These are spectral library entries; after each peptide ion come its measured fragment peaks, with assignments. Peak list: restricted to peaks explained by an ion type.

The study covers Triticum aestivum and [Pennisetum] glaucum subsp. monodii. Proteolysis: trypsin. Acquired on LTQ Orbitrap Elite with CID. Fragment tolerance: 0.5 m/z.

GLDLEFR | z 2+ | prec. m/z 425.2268
143.0  20 (a2) | 171.0  17 (b2) | 175.0  2 (y1) | 286.1  22 (b3) | 322.2  24 (y2) | 340.2  8 (y5^2+) | 371.2  15 (a4) | 399.2  7 (b4) | 451.3  45 (y3) | 452.3  6 (y3 M+1)
528.4  9 (b5) | 564.4  32 (y4) | 565.6  9 (y4 M+1) | 661.4  5 (y5-H2O) | 662.5  2 (y5-H2O M+1) | 679.4  100 (y5) | 680.4  21 (y5 M+1)
Chance of being right: 0.99

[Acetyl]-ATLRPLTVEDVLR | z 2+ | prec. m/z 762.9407
387.2  59 (y3) | 388.2  10 (y3 M+1) | 456.4  5 (a4) | 484.3  18 (b4) | 502.4  21 (y4) | 503.4  6 (y4 M+1) | 599.4  6 (y10^2+) | 631.4  10 (y5) | 694.4  7 (b6) | 730.5  15 (y6)
731.4  6 (y6 M+1) | 795.5  9 (b7) | 831.5  15 (y7) | 894.8  10 (b8) | 1023.8  24 (b9) | 1024.8  13 (b9 M+1) | 1041.6  91 (y9) | 1042.6  47 (y9 M+1) | 1120.8  5 (b10-H2O) | 1121.7  6 (b10-NH3)
1138.6  100 (b10) | 1139.7  50 (b10 M+1) | 1237.6  10 (b11) | 1350.9  13 (b12) | 1351.7  13 (b12 M+1)
Chance of being right: 0.99

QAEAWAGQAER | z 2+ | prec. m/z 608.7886
304.2  7 (y2) | 312.1  13 (b3-NH3) | 375.1  19 (y3) | 382.3  18 (b4-H2O) | 383.2  34 (b4-NH3) | 486.3  7 (y4-NH3) | 503.5  8 (y4) | 543.4  8 (y5-NH3) | 560.4  73 (y5) | 561.3  23 (y5 M+1)
568.4  13 (b5-H2O) | 569.3  36 (b5-NH3) | 570.3  11 (b5-NH3 M+1) | 631.4  100 (y6) | 632.4  17 (y6 M+1) | 639.4  12 (b6-H2O) | 640.4  12 (b6-NH3) | 657.4  8 (b6) | 817.5  48 (y7) | 818.5  15 (y7 M+1)
888.6  32 (y8) | 896.6  6 (b9-NH3) | 1017.7  25 (y9) | 1018.6  11 (y9 M+1) | 1024.6  6 (b10-H2O)
Chance of being right: 0.99

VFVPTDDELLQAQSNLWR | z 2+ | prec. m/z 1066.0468
361.2  7 (y2) | 474.4  6 (y3) | 558.4  5 (y9^2+) | 588.3  5 (y4) | 675.4  17 (y5) | 676.6  6 (y5 M+1) | 803.5  14 (y6) | 874.5  33 (y7) | 893.8  100 (y15^2+) | 943.0  16 (y16^2+)
985.5  4 (y8-NH3) | 1002.5  36 (y8) | 1003.5  22 (y8 M+1) | 1115.5  25 (y9) | 1116.6  18 (y9 M+1) | 1129.6  3 (b10) | 1228.6  9 (y10) | 1229.6  10 (a11) | 1257.7  7 (b11) | 1258.6  4 (b11 M+1)
1456.8  3 (b13) | 1472.7  3 (y12) | 1785.8  9 (y15) | 1957.0  2 (b17)
Chance of being right: 0.99

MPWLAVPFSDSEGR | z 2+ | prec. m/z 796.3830
397.2  7 (b3-H2O) | 398.3  2 (b3-H2O M+1) | 415.2  9 (b3) | 416.2  2 (b3 M+1) | 448.3  3 (y4) | 528.4  5 (b4) | 571.5  3 (a5) | 599.4  11 (b5) | 600.3  4 (b5 M+1) | 650.4  3 (y6)
670.4  9 (a6) | 698.5  25 (b6) | 699.5  8 (b6 M+1) | 731.1  6 (y13^2+) | 894.5  100 (y8) | 895.5  47 (y8 M+1) | 993.6  16 (y9) | 994.5  11 (y9 M+1) | 1064.6  23 (y10) | 1065.6  10 (y10 M+1)
1177.6  6 (y11) | 1178.7  4 (y11 M+1) | 1363.7  3 (y12) | 1364.8  2 (y12 M+1)
Chance of being right: 0.99